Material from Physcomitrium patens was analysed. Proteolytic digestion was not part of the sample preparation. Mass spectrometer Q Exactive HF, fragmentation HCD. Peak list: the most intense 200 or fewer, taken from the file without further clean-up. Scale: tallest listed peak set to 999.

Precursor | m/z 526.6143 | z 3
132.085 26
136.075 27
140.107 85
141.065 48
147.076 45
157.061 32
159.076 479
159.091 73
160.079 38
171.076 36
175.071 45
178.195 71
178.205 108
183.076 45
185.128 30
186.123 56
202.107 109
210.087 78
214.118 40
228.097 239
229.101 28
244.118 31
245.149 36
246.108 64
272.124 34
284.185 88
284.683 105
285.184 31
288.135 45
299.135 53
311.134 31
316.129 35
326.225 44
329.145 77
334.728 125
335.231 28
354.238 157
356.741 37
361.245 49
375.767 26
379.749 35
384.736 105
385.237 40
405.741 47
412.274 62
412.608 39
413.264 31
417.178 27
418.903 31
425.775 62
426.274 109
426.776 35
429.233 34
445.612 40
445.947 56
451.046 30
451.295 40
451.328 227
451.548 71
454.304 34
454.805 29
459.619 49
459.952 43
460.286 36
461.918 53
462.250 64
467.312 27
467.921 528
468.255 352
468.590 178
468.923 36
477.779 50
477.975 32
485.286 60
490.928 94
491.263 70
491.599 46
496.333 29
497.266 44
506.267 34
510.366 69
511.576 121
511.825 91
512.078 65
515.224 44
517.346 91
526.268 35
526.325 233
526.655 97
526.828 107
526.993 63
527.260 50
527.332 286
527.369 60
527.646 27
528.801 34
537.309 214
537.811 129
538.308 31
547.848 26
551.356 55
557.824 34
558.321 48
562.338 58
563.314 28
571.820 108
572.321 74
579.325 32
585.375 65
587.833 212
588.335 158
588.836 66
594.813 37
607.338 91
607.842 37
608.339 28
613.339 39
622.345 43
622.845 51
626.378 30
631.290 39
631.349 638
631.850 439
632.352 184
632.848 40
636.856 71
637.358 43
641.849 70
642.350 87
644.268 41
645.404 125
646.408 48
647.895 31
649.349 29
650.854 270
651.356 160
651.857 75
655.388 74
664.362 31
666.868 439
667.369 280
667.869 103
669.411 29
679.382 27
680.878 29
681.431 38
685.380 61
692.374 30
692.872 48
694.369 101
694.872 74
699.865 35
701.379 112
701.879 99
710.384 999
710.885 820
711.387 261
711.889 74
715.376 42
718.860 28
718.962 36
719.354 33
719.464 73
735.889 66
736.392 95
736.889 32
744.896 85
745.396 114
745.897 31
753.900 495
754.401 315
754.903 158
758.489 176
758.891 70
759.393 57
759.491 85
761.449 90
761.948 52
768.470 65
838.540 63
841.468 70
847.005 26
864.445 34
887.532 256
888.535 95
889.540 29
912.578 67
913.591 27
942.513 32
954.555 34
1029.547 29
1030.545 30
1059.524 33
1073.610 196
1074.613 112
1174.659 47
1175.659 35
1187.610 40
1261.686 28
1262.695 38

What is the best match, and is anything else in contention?
ASSASTWELQRKLT 99%

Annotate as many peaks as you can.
{"141.065": "b2-H2O", "147.076": "internal-SS-CO", "157.061": "internal-SS-H2O", "159.076": "b2", "159.091": "imm. W", "160.079": "b2 iso1", "175.071": "internal-SS", "228.097": "b3-H2O", "229.101": "b3-H2O iso1", "246.108": "b3", "288.135": "internal-TW", "299.135": "b4-H2O", "316.129": "internal-WE", "361.245": "y3", "379.749": "y6++", "413.264": "internal-QRK", "417.178": "internal-TWE", "517.346": "y4", "528.801": "y8-NH3++", "537.309": "y8++", "537.811": "y8++ iso1", "538.308": "y8++ iso2", "579.325": "y9-NH3++", "587.833": "y9++", "588.335": "y9++ iso1", "588.836": "y9++ iso2", "622.345": "y10-H2O++", "622.845": "y10-H2O++ iso1", "631.349": "y10++", "631.850": "y10++ iso1", "632.352": "y10++ iso2", "632.848": "y10++ iso3", "645.404": "y5", "646.408": "y5 iso1", "666.868": "y11++", "667.369": "y11++ iso1", "667.869": "y11++ iso2", "701.379": "y12-H2O++", "701.879": "y12-H2O++ iso1", "710.384": "y12++", "710.885": "y12++ iso1", "711.387": "y12++ iso2", "711.889": "y12++ iso3", "744.896": "y13-H2O++", "745.396": "y13-H2O++ iso1", "745.897": "y13-H2O++ iso2", "753.900": "y13++", "754.401": "y13++ iso1", "754.903": "y13++ iso2", "758.489": "y6", "759.491": "y6 iso1", "887.532": "y7", "888.535": "y7 iso1", "889.540": "y7 iso2", "1073.610": "y8", "1074.613": "y8 iso1", "1174.659": "y9", "1175.659": "y9 iso1", "1261.686": "y10", "1262.695": "y10 iso1"}